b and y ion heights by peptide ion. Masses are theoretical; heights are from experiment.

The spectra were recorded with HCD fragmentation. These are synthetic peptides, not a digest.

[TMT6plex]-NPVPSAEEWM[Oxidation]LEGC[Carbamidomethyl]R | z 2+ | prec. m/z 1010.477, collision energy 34
175.119/70[y(1)+] 344.213/999[b(1)+] 392.171/220[y(3)+] 441.266/270[b(2)+] 521.214/30[y(4)+]
540.334/639[b(3)+] 634.298/40[y(5)+] 724.419/20[b(5)+] 740.813/30[y(12)++] 795.456/30[b(6)+]
924.499/40[b(7)+] 1053.541/60[b(8)+] 1096.455/10[y(8)+] 1239.621/20[b(9)+] 1480.620/50[y(12)+]
1676.741/10[y(14)+]

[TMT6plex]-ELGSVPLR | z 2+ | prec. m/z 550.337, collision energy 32
175.119/789[y(1)+] 359.213/360[b(1)+] 385.256/150[y(3)+] 472.297/140[b(2)+] 484.324/40[y(4)+]
529.318/140[b(3)+] 571.356/40[y(5)+] 616.350/410[b(4)+] 628.378/210[y(6)+] 715.419/999[b(5)+]
741.462/390[y(7)+] 812.472/90[b(6)+] 925.556/380[b(7)+]

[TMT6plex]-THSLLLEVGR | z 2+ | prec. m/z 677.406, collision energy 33
175.119/418[y(1)+] 232.140/57[y(2)+] 331.218/819[b(1)+] 391.242/369[b(5)++] 447.784/139[b(6)++]
460.251/74[y(4)+] 468.277/172[b(2)+] 512.305/426[b(7)++] 555.309/82[b(3)+] 668.393/999[b(4)+]
686.420/131[y(6)+] 781.477/197[b(5)+] 799.504/147[y(7)+] 886.536/344[y(8)+] 894.561/106[b(6)+]
1023.604/761[b(7)+] 1179.693/90[b(9)+]

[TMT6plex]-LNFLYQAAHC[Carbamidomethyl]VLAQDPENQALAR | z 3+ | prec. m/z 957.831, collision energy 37
175.119/110[y(1)+] 343.254/180[b(1)+] 430.277/40[y(4)+] 457.297/60[b(2)+] 604.366/120[b(3)+]
644.356/180[b(9)++] 672.379/90[y(6)+] 717.450/310[b(4)+] 724.371/240[b(10)++] 773.906/100[b(11)++]
830.448/80[b(12)++] 865.966/40[b(13)++] 880.513/190[b(5)+] 898.474/999[y(8)+] 987.509/80[b(15)++]
1008.572/180[b(6)+] 1013.501/80[y(9)+] 1079.609/180[b(7)+] 1141.560/60[y(10)+] 1150.646/390[b(8)+]
1212.597/200[y(11)+] 1325.681/190[y(12)+] 1424.749/70[y(13)+] 1584.780/70[y(14)+]

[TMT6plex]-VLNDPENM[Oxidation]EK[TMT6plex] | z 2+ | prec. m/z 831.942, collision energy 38
329.239/440[b(1)+] 376.276/210[y(1)+] 442.323/200[b(2)+] 505.318/90[y(2)+] 556.366/140[b(3)+]
652.354/20[y(3)+] 671.393/999[b(4)+] 766.397/30[y(4)+] 768.445/10[b(5)+] 897.488/60[b(6)+]
992.492/120[y(6)+] 1011.531/40[b(7)+] 1107.519/10[y(7)+] 1158.566/30[b(8)+] 1221.562/10[y(8)+]
1334.646/10[y(9)+]

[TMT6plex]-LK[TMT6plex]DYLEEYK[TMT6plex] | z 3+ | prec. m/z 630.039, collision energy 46
343.254/200[b(1)+] 350.760/60[b(2)++] 376.276/310[y(1)+] 408.273/999[b(3)++] 489.805/160[b(4)++]
539.339/230[y(2)+] 546.347/60[b(5)++] 610.868/80[b(6)++] 668.382/120[y(3)+] 675.389/30[b(7)++]
700.512/30[b(2)+] 797.424/100[y(4)+] 815.539/140[b(3)+] 910.508/50[y(5)+] 978.602/40[b(4)+]
1073.572/40[y(6)+] 1091.687/20[b(5)+] 1188.599/20[y(7)+] 1220.729/20[b(6)+]

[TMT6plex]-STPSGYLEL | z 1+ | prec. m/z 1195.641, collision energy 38
317.202/969[b(1)+] 374.229/310[y(3)+] 418.250/999[b(2)+] 602.335/220[b(4)+] 659.356/549[b(5)+]
778.398/90[y(7)+] 822.419/410[b(6)+] 935.504/120[b(7)+] 1064.546/100[b(8)+]